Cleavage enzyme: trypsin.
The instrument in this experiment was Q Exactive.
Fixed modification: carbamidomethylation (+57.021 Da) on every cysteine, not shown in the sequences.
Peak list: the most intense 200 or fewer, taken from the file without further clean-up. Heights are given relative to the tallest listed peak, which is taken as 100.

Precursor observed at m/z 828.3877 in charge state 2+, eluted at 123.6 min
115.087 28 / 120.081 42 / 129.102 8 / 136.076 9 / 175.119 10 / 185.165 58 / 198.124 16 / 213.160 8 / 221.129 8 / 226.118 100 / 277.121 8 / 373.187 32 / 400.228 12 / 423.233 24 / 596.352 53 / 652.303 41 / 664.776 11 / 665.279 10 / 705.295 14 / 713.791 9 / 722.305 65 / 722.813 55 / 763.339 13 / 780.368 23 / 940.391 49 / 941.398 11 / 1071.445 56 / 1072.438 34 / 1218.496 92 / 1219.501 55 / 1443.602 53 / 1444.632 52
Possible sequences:
* VIPQFMCQGGDFTR [secure, 99%]
Modified residues: only the fixed ones | Elemental formula: C72H110N20O21S2 | Theoretical neutral mass: 1654.7596 Da | Share of listed intensity explained: 79% | Neutral mass: 1654.761 Da
Peak identities:
  120.081 imm. F
  175.119 y1
  185.165 a2
  198.124 int(PQ-28)
  213.160 b2
  226.118 int(PQ)
  373.187 int(PQF)
  423.233 y3
  652.303 y6
  664.776 y11-18^2+
  665.279 y11-18^2+ isotope
  713.791 y12-17^2+
  722.305 y12^2+
  722.813 y12^2+ isotope
  763.339 y7-17
  780.368 y7
  940.391 y8
  941.398 y8 isotope
  1071.445 y9
  1218.496 y10
  1219.501 y10 isotope
  1443.602 y12